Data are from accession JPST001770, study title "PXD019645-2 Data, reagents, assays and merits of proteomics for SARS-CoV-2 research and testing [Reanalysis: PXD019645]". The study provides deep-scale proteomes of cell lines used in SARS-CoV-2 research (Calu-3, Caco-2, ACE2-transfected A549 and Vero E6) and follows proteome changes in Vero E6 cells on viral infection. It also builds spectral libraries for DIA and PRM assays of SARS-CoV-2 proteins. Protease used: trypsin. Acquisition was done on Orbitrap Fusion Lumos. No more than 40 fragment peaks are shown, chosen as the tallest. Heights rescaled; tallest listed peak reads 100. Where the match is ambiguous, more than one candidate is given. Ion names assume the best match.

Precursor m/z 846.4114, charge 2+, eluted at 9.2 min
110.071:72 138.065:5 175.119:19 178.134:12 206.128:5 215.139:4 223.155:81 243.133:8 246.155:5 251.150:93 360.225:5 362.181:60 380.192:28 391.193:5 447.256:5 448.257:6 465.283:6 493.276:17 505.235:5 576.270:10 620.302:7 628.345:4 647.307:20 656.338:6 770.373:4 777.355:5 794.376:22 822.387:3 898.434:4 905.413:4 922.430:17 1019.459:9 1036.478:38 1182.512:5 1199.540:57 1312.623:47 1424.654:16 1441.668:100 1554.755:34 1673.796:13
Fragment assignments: 175.119 -> y1 +R, 391.193 -> y3 +SE, 505.235 -> y4 +N, 576.270 -> y5 +A, 647.307 -> y6 +A, 794.376 -> y7 +F, 922.430 -> y8 +Q, 1036.478 -> y9 +N, 1199.540 -> y10 +Y, 1312.623 -> y11 +L, 1441.668 -> y12 +E, 1554.755 -> y13 +L, 251.150 -> b2 +HL, 380.192 -> b3 +E, 493.276 -> b4 +L, 656.338 -> b5 +Y, 898.434 -> b7 +NQ, 777.355 -> y7-NH3, 905.413 -> y8-NH3, 1019.459 -> y9-NH3, 1182.512 -> y10-NH3, 362.181 -> b3-H2O, 223.155 -> a2, 465.283 -> a4, 628.345 -> a5, 215.139 -> internal LE-CO, 243.133 -> internal LE, 110.071 -> imm. H
Likeliest peptide: HLELYNQFAANSER
Probability: 0.99
Modified residues: none | Chemical formula: C74H110N22O24 | Calculated monoisotopic mass: 1690.8063 Da | Precursor error: +1.1 ppm | Backbone bonds with an ion: 12 of 13 | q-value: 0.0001 | Neutral mass: 1690.808 Da | Order not shown by the fragments: S12-E13